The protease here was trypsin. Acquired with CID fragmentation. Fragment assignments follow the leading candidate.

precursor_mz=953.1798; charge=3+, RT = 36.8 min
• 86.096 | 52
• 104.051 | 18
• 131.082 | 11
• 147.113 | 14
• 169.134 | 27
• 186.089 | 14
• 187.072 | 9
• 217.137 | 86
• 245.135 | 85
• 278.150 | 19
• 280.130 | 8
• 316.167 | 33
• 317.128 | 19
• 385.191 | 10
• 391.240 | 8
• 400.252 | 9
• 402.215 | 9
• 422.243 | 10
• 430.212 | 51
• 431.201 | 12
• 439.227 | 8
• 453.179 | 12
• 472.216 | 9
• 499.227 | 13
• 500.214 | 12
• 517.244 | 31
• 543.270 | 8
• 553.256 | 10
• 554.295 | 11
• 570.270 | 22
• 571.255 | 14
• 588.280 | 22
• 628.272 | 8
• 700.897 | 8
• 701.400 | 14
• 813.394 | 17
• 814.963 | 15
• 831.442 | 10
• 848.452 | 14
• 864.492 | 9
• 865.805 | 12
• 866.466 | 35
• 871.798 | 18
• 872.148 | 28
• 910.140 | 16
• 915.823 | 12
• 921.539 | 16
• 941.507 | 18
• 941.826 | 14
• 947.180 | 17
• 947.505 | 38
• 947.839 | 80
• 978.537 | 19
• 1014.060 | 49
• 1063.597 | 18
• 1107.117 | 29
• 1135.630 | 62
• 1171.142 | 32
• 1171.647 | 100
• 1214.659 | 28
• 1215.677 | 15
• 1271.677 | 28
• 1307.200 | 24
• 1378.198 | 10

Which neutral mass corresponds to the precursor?
Neutral mass: 2856.518 Da; formula: (m/z − 1.00728) × 3.

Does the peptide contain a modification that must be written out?
Negative.

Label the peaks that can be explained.
147.113 -> y1 +K, 278.150 -> y2 +M, 391.240 -> y3 +I, 700.897 -> y13++, 814.963 -> y15++ +EV, 864.492 -> y16++ +V, 978.537 -> y18++ +DL, 1014.060 -> y19++ +A, 1063.597 -> y20++ +V, 1107.117 -> y21++ +S, 1135.630 -> y22++ +G, 1171.142 -> y23++ +A, 1214.659 -> y24++ +S, 1271.677 -> y25++ +N, 1307.200 -> y26++ +A, 871.798 -> y26+++, 245.135 -> b2 +LM, 316.167 -> b3 +A, 430.212 -> b4 +N, 517.244 -> b5 +S, 588.280 -> b6 +A, 499.227 -> b5-H2O, 500.214 -> b5-NH3, 570.270 -> b6-H2O, 571.255 -> b6-NH3, 628.272 -> b7-NH3, 813.394 -> b9-H2O, 217.137 -> a2, 402.215 -> a4, 947.180 -> precursor-H2O+++, 947.505 -> precursor-NH3+++, 186.089 -> internal-AN, 187.072 -> internal-AD, 317.128 -> internal-MAN, 86.096 -> imm(L/I), 104.051 -> imm(M), 701.400 -> y13++ isotope, 947.839 -> precursor-NH3+++ isotope

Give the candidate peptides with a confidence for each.
LMANSAGSVADLVEVGIRVEGLADVIMK [0.99]